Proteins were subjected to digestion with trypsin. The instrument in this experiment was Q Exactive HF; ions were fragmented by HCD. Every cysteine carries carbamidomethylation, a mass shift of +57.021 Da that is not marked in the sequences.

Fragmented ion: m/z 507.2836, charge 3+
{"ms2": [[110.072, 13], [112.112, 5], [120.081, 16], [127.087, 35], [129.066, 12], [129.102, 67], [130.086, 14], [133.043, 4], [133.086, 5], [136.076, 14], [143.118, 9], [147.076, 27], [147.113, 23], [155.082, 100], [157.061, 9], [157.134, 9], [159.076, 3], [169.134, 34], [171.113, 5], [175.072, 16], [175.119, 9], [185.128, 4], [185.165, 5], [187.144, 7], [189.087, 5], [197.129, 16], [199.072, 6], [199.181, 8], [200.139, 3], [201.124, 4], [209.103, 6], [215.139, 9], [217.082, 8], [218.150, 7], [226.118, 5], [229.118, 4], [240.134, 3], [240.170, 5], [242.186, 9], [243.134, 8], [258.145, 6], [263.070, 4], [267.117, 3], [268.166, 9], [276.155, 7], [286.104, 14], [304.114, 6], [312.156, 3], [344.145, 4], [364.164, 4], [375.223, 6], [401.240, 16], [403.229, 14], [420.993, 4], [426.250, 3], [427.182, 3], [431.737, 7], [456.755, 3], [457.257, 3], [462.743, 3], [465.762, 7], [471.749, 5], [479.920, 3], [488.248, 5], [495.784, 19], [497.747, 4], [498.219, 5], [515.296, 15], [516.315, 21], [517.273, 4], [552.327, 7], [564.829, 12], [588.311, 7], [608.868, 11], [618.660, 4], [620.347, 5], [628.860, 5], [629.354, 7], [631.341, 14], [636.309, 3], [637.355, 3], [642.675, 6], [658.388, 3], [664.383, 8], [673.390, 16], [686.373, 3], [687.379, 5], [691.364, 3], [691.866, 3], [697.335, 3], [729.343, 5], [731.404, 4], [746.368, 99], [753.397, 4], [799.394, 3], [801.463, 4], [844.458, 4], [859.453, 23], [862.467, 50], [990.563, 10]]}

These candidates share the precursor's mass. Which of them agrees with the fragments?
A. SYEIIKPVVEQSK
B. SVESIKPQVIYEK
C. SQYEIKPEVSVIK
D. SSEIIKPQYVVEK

D
Matched b and y fragment ions: 4 for A, 3 for B, 3 for C and 13 for D.

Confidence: firm
Fragment ions: 129.102 is y1-H2O | 130.086 is y1-NH3 | 136.076 is imm Y | 147.076 is a2 | 147.113 is y1 | 157.061 is b2-H2O | 175.072 is b2 | 258.145 is y2-H2O | 276.155 is y2 | 286.104 is b3-H2O | 304.114 is b3 | 375.223 is y3 | 431.737 is y7++ | 488.248 is int(PQYV) | 495.784 is y8++ | 517.273 is int(KPQY) | 552.327 is y9++ | 608.868 is y10++ | 637.355 is y5 | 664.383 is y11-H2O++ | 673.390 is y11++ | 844.458 is y7-H2O | 862.467 is y7 | 990.563 is y8